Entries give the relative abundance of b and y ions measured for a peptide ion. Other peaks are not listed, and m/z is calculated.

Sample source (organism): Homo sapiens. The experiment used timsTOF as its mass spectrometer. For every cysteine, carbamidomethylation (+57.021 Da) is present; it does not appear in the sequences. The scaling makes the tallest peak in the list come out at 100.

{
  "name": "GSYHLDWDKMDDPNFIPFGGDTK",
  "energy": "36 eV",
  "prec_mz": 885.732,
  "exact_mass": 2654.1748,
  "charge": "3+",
  "mz": [361.18, 445.18, 596.80, 673.29, 674.78, 721.35, 732.30, 834.44, 837.85, 859.37, 898.91, 911.38, 967.92, 981.50, 1016.45, 1049.46, 1192.60],
  "intensity": [45, 45, 100, 14, 30, 30, 57, 22, 39, 21, 64, 53, 43, 12, 35, 30, 24],
  "ann": ["y7++", "b4", "y11++", "b6", "b11++", "y7", "b12++", "y8", "b14++", "b7", "y16++", "b15++", "b16++", "y9", "b17++", "y18++", "y11"]
}

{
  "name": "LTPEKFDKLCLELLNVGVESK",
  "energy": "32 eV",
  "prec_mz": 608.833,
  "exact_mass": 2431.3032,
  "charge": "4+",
  "mz": [363.19, 462.26, 519.28, 536.81, 616.82, 618.35, 673.36, 732.39, 737.88, 801.45, 845.47, 907.99],
  "intensity": [43, 94, 100, 97, 58, 41, 93, 61, 100, 71, 35, 73],
  "ann": ["y3", "y4", "y5", "b9++", "b10++", "y6", "b11++", "y7", "b12++", "y14++", "y8", "b15++"]
}

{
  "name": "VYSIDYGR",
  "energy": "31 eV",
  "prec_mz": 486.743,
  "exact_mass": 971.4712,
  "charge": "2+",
  "mz": [395.20, 510.23, 623.31, 710.35, 873.41],
  "intensity": [72, 41, 65, 100, 78],
  "ann": ["y3", "y4", "y5", "y6", "y7"]
}

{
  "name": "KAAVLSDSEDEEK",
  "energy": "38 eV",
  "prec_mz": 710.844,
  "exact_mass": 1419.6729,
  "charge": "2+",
  "mz": [370.24, 736.30, 772.42, 851.33, 938.36, 1016.49, 1051.44, 1145.53, 1150.51],
  "intensity": [79, 100, 59, 45, 65, 39, 45, 54, 60],
  "ann": ["b4", "y6", "b8", "y7", "y8", "b10", "y9", "b11", "y10"]
}

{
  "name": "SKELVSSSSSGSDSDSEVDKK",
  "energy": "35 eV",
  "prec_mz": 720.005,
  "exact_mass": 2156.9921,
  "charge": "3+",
  "mz": [275.21, 345.18, 390.23, 453.23, 454.22, 458.26, 489.30, 555.25, 557.33, 583.76, 618.35, 644.36, 670.79, 705.38, 714.31, 731.39, 757.83, 801.34, 818.43, 820.40, 850.88, 905.46, 907.42, 907.44, 971.94, 992.49, 1022.46, 1049.51, 1166.52, 1253.55, 1338.60],
  "intensity": [99, 45, 40, 64, 100, 80, 35, 61, 53, 40, 9, 45, 46, 44, 74, 54, 63, 68, 49, 19, 77, 15, 61, 72, 36, 54, 61, 34, 49, 37, 23],
  "ann": ["y2", "b3", "y3", "b9++", "y8++", "b4", "y4", "y10++", "b5", "y11++", "y5", "b6", "y13++", "y6", "y14++", "b7", "y15++", "y16++", "b8", "y7", "y17++", "b9", "y18++", "y8", "y19++", "b10", "y9", "b11", "y11", "y12", "b14"]
}

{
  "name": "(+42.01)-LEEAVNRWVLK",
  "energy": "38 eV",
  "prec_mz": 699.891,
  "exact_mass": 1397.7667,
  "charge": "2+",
  "mz": [359.27, 545.34, 584.29, 854.44, 985.59, 1040.52, 1252.67],
  "intensity": [8, 40, 78, 35, 100, 58, 45],
  "ann": ["y3", "y4", "b5", "b7", "y8", "b8", "b10"]
}

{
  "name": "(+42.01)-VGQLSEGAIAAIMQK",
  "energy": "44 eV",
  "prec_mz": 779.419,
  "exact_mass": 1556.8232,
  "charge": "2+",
  "mz": [327.17, 406.21, 440.25, 519.30, 527.28, 590.33, 661.37, 713.35, 784.38, 845.49, 902.51, 1031.56, 1118.59, 1231.67],
  "intensity": [71, 77, 65, 86, 41, 53, 100, 31, 61, 19, 44, 22, 34, 18],
  "ann": ["b3", "y3", "b4", "y4", "b5", "y5", "y6", "b7", "b8", "y8", "y9", "y10", "y11", "y12"]
}

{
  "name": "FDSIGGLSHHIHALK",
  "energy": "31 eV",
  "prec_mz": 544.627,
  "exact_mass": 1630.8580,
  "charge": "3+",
  "mz": [263.10, 331.23, 350.13, 468.29, 581.38, 585.33, 641.87, 685.39, 718.44, 742.90, 743.38, 855.49, 1112.63, 1169.65],
  "intensity": [60, 27, 54, 44, 66, 66, 36, 100, 13, 90, 42, 16, 49, 13],
  "ann": ["b2", "y3", "b3", "y4", "y5", "y11++", "y12++", "y13++", "y6", "y14++", "b14++", "y7", "y10", "y11"]
}

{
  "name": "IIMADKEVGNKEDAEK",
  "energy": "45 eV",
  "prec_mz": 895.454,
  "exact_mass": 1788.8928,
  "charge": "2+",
  "mz": [227.18, 347.19, 358.22, 462.22, 544.28, 591.26, 719.36, 801.42, 833.40, 900.49, 989.49, 1118.53, 1246.63],
  "intensity": [25, 100, 47, 41, 8, 43, 38, 39, 8, 40, 45, 40, 23],
  "ann": ["b2", "y3", "b3", "y4", "b5", "y5", "y6", "b7", "y7", "b8", "y9", "y10", "y11"]
}

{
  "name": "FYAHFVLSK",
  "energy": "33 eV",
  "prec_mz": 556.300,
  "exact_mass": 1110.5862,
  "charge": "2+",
  "mz": [347.23, 446.30, 519.24, 593.37, 666.30, 730.42, 765.37, 801.46, 878.46, 964.53, 965.49],
  "intensity": [30, 28, 37, 53, 45, 62, 100, 73, 15, 52, 5],
  "ann": ["y3", "y4", "b4", "y5", "b5", "y6", "b6", "y7", "b7", "y8", "b8"]
}

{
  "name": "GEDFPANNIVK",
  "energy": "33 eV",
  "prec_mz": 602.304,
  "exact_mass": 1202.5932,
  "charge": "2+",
  "mz": [302.10, 473.31, 587.35, 658.39, 731.30, 755.44, 902.51, 1017.54],
  "intensity": [58, 47, 88, 17, 35, 100, 17, 36],
  "ann": ["b3", "y4", "y5", "y6", "b7", "y7", "y8", "y9"]
}